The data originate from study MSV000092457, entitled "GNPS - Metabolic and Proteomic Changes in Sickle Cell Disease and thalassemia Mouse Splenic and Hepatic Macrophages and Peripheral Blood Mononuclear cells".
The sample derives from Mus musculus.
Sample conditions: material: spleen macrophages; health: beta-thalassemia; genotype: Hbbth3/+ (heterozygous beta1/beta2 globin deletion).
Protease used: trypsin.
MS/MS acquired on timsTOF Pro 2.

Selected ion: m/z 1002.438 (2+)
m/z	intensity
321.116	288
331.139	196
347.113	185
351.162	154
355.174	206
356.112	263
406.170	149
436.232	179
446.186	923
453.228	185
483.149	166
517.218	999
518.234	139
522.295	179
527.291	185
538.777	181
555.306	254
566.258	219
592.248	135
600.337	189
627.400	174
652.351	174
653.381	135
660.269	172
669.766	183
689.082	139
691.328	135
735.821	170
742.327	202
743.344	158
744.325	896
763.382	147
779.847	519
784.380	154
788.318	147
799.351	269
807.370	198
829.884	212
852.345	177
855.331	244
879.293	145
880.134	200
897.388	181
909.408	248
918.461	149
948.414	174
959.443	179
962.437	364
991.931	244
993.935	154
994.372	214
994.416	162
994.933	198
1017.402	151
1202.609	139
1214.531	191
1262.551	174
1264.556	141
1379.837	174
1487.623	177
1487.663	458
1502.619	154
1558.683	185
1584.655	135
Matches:
1. WC[Carbamidomethyl]VAPQGPWAC[Carbamidomethyl]VGDMNR	99%
Intensity explained: 41%; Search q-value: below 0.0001
Ion assignments: {"517.218": "b4", "446.186": "b3", "744.325": "y13(2+)", "779.847": "y14(2+)", "1487.663": "y13", "799.351": "b7", "909.408": "y16(2+)", "355.174": "internal PWA", "742.327": "b6", "347.113": "b2", "1558.683": "y14", "1262.551": "y11", "735.821": "y13-NH3(2+)", "993.935": "parent-NH3(2+)", "592.248": "y5", "691.328": "y6", "1584.655": "b14"}